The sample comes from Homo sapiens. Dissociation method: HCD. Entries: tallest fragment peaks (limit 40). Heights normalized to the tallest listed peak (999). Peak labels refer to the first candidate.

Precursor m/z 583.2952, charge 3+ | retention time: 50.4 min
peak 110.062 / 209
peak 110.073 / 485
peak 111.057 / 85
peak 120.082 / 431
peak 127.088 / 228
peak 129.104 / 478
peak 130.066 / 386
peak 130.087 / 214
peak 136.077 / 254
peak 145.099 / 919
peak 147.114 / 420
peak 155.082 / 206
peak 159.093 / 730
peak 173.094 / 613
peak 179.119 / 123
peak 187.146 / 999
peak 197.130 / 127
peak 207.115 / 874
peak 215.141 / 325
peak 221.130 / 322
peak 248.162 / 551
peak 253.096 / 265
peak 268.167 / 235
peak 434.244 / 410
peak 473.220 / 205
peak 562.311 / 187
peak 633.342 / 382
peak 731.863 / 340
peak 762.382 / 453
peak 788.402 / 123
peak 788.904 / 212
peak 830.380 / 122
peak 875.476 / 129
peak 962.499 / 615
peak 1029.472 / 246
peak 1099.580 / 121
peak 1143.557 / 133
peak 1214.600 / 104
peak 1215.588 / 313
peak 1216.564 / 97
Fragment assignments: 147.114 y1; 248.162 y2; 434.244 y3; 562.311 y4; 633.342 y5; 762.382 y6; 875.476 y7; 962.499 y8; 1214.600 y10; 731.863 y12^2; 788.402 y13^2; 173.094 b2; 129.104 y1-H2O; 130.087 y1-NH3; 155.082 b2-H2O; 268.167 b3-H2O; 145.099 a2; 187.146 internal TL-CO; 197.130 internal TL-H2O; 215.141 internal TL; 253.096 internal DH; 110.073 imm. H; 120.082 imm. F; 159.093 imm. W; 788.904 y13^2 13C
Possible sequences:
1. ATLTFDHSLEAQWTK [99%]
Precursor error: +3.5 ppm; Share of listed intensity explained: 73%; Bond coverage: 11 of 14; Protein match: Procathepsin L (CTSL, P07711); Protein positions: 17-31; Organism: Homo sapiens; Order not shown by the fragments: A1-T2, T4-F5, D6-H7